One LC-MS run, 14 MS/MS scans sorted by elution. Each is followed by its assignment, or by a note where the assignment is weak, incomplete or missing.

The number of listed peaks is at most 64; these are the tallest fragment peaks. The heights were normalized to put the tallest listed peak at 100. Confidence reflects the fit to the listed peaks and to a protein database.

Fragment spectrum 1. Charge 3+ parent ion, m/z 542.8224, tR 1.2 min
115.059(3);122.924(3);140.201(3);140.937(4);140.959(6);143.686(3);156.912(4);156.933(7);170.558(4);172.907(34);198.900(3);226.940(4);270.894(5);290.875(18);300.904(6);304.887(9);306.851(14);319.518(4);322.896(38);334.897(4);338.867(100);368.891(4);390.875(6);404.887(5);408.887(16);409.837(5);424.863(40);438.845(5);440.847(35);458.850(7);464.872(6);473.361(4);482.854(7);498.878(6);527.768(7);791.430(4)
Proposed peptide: no confident match

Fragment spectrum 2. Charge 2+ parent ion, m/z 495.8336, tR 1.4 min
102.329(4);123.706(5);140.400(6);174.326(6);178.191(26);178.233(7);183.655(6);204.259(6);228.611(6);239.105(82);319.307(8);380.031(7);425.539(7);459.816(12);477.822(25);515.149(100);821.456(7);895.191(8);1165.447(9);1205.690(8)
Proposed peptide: no reliable match

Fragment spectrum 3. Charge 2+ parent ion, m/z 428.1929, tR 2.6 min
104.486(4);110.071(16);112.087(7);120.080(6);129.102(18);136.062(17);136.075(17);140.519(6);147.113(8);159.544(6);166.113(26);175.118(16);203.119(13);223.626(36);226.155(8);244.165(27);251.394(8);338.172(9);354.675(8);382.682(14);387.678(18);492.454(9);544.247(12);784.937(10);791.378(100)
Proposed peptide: not identified

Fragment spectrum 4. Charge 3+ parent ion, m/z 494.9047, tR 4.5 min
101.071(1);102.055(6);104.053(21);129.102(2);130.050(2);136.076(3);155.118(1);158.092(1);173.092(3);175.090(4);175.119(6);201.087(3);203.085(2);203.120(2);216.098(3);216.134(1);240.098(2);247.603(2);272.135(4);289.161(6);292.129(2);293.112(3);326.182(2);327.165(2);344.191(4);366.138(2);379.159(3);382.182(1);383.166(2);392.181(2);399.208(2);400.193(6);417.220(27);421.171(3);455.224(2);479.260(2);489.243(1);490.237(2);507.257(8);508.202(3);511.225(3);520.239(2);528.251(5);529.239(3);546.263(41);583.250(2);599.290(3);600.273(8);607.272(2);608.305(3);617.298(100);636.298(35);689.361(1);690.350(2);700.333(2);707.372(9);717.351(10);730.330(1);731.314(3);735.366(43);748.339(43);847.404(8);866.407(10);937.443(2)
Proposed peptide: no reliable match

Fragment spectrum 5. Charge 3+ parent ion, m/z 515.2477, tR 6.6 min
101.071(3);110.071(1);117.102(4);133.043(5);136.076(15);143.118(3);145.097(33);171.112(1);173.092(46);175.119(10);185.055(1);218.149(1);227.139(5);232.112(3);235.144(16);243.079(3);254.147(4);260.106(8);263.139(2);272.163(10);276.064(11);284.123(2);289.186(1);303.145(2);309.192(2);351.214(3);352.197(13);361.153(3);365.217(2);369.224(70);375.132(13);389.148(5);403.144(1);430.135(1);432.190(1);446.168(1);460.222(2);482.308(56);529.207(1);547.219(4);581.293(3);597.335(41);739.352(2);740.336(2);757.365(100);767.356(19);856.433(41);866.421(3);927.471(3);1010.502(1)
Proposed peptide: not identified

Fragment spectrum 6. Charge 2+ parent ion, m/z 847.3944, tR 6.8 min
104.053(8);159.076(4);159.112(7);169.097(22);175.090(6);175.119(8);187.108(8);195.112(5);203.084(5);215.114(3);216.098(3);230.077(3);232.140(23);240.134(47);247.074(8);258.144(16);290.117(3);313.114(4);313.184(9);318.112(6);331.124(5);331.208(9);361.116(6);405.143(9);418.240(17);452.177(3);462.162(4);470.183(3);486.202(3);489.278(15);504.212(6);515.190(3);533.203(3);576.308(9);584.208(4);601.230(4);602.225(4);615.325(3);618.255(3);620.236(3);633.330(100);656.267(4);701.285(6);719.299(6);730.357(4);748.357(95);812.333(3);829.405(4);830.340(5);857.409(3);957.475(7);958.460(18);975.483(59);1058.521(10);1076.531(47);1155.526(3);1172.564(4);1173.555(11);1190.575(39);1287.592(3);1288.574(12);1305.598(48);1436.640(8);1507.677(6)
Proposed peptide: no confident match

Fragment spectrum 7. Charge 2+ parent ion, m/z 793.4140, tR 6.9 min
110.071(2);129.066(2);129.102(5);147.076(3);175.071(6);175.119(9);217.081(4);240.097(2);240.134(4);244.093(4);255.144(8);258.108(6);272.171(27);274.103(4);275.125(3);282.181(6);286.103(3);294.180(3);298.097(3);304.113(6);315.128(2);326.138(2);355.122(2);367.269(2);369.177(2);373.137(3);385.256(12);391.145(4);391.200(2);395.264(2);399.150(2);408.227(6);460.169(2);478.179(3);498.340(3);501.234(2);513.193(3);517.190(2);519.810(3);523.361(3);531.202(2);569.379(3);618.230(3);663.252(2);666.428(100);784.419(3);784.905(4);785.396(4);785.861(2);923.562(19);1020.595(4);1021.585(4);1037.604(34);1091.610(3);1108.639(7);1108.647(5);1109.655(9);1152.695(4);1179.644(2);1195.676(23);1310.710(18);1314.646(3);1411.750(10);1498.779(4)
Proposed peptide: no confident match

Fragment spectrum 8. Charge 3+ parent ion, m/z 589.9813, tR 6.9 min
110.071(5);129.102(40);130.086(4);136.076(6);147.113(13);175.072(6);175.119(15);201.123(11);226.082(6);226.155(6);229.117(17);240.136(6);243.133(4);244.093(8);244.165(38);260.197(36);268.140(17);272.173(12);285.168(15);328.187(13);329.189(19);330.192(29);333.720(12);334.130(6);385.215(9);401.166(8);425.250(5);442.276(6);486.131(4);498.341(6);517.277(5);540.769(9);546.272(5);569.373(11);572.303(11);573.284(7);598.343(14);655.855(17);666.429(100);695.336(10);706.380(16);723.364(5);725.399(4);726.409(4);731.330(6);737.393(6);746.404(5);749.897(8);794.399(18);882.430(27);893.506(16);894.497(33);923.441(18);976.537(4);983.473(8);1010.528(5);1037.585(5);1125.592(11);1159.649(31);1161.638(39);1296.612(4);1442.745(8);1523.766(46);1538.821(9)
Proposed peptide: unidentified

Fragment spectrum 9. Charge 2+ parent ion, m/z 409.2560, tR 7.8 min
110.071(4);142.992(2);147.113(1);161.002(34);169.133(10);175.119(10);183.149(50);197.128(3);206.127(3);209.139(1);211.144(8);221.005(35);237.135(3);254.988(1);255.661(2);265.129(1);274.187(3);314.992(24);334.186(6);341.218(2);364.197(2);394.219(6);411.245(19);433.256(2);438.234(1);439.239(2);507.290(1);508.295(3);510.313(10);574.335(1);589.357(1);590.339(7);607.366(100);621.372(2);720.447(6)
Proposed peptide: none found

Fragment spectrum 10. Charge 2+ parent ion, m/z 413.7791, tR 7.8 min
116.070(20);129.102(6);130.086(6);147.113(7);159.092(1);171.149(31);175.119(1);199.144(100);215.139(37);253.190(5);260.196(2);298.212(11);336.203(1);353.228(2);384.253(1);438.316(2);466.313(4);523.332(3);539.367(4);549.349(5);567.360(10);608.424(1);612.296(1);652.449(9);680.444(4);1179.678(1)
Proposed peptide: VRLPTLK [tentative, 60%] / other [tentative, 40%]
Peak labels: 147.113 -> y1, 260.196 -> y2, 466.313 -> b4, 567.360 -> b5, 680.444 -> b6, 129.102 -> y1-H2O, 130.086 -> y1-NH3, 549.349 -> b5-H2O, 438.316 -> a4, 539.367 -> a5, 652.449 -> a6

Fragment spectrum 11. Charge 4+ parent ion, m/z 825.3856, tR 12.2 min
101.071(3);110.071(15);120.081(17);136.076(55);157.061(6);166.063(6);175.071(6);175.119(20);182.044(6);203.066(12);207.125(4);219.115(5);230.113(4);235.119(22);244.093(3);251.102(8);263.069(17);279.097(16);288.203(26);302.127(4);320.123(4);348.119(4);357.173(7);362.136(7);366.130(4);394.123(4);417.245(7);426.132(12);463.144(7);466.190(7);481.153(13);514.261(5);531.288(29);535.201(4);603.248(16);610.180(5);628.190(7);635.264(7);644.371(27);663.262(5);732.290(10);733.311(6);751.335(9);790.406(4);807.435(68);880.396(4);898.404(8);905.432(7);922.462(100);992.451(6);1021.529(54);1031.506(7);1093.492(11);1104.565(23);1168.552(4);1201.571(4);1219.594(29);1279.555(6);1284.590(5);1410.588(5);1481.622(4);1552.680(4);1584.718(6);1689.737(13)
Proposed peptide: unidentified

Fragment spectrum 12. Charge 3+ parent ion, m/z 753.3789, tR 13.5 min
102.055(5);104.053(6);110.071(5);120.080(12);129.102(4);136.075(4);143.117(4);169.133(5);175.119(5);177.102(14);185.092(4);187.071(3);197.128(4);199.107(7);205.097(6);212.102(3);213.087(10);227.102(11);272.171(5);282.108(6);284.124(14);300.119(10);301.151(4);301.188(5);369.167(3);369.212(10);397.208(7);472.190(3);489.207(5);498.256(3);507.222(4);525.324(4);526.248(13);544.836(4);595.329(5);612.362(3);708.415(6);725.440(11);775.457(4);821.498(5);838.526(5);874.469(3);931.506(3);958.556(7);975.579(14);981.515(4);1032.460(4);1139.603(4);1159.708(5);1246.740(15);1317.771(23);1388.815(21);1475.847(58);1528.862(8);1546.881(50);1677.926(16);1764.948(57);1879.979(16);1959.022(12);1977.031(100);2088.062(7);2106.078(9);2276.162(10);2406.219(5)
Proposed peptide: no peptide assigned

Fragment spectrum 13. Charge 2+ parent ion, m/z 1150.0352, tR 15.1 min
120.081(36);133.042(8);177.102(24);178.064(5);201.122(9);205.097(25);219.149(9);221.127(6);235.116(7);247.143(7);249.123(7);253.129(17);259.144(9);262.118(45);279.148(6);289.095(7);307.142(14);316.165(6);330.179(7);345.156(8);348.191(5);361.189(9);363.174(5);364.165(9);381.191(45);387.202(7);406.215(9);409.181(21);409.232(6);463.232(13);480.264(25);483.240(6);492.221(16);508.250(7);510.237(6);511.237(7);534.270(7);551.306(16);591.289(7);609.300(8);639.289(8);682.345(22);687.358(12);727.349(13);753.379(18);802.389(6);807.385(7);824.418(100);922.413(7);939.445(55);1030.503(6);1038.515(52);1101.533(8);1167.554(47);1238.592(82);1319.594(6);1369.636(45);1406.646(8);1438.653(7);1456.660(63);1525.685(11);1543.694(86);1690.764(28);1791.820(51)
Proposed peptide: unidentified

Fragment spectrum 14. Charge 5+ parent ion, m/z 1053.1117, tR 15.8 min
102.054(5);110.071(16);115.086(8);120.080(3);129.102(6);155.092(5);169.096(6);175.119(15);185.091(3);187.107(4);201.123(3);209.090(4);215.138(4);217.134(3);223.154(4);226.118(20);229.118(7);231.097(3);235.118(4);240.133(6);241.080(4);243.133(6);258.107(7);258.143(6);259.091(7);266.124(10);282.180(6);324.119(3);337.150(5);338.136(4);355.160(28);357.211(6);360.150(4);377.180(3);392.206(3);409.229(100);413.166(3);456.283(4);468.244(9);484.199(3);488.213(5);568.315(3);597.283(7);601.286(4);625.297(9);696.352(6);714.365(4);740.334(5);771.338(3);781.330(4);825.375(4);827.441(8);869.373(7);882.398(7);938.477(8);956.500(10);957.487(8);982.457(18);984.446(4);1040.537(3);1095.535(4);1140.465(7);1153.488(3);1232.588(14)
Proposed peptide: not identified

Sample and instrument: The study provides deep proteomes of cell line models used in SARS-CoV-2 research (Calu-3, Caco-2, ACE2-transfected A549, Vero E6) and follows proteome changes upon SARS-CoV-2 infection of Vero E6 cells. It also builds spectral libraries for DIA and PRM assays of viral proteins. Experimental condition: material: cells. Digestion was done with trypsin. Data acquired on Orbitrap Fusion Lumos.